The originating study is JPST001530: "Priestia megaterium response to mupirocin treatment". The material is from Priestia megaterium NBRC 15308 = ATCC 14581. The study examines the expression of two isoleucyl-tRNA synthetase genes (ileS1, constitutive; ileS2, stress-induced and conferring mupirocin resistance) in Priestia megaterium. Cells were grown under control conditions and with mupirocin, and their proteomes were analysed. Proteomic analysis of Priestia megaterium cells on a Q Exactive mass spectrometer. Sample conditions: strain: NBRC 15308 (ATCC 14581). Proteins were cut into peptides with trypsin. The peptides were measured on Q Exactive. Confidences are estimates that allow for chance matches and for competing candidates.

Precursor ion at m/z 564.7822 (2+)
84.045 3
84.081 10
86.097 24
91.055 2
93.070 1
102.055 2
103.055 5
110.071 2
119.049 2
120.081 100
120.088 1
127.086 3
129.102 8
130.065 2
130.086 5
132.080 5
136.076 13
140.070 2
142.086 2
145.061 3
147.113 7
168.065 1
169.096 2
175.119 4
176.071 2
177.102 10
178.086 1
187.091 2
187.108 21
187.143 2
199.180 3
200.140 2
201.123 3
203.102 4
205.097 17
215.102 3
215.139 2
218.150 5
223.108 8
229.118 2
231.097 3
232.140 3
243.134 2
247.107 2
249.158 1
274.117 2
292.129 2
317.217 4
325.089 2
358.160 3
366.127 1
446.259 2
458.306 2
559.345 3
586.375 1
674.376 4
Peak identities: 84.045 imm. E-H2O | 84.081 imm. K-NH3 | 86.097 imm. L/I | 102.055 imm. E | 120.081 imm. F | 129.102 y1-H2O | 130.086 y1-NH3 | 136.076 imm. Y | 145.061 GS internal | 147.113 y1 | 177.102 a2 | 200.140 y2-H2O | 201.123 y2-NH3 | 205.097 b2 | 215.139 IE-CO internal | 218.150 y2 | 229.118 DI internal | 243.134 IE internal | 274.117 b3-H2O | 292.129 b3 | 317.217 y3 | 358.160 DIE internal | 366.127 SYD internal | 446.259 y4 | 559.345 y5 | 674.376 y6
Best hit: FGSYDIEVAK
ID confidence: 99%
Molecular formula: C52H77N11O17; Calculated mass: 1127.5499 Da; Matched intensity: 71%; Backbone bonds with an ion: 8 of 9; Protein's organism: Priestia megaterium; Neutral mass: 1127.550 Da